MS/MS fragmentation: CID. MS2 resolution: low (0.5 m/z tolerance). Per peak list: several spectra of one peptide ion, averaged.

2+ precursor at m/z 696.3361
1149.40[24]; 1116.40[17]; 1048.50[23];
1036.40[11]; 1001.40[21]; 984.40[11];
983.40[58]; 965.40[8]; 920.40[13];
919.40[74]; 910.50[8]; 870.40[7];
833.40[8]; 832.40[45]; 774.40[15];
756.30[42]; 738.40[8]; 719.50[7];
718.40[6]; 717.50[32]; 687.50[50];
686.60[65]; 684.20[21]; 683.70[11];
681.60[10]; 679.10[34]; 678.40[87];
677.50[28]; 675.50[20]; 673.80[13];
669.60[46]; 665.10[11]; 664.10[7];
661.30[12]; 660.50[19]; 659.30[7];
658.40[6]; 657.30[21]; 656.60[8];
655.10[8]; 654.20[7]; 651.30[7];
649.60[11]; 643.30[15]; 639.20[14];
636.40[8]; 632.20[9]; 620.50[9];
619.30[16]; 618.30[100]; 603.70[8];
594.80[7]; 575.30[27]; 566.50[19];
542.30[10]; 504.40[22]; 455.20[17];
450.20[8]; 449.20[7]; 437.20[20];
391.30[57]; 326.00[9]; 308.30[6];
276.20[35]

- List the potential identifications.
  ELTESDVNIDTR (0.99)

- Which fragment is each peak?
  276.20 y(2)
391.30 y(3)
504.40 y(4)
618.30 y(5)
717.50 y(6)
832.40 y(7)
919.40 y(8)
1048.50 y(9)
1149.40 y(10)
575.30 y(10)²⁺
774.40 b(7)
1001.40 b(9)
1116.40 b(10)
455.20 b(4)-H2O
542.30 b(5)-H2O
657.30 b(6)-H2O
756.30 b(7)-H2O
870.40 b(8)-H2O
983.40 b(9)-H2O
619.30 y(5) M+1
658.40 b(6)-H2O M+1
718.40 y(6) M+1
833.40 y(7) M+1
920.40 y(8) M+1
984.40 b(9)-H2O M+1

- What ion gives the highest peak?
  Identity of m/z 618.30: y(5) - the last 5 residues (NIDTR), charge 1+.

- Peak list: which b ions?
  b7, b9 and b10.

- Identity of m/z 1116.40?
  At m/z 1116.40 the ion is b(10), which denotes the first 10 residues (ELTESDVNID), charge 1+.

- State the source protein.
  Probable 1-aminocyclopropane-1-carboxylate deaminase (SPAC922.03, Q9URX3), residues 251 to 262.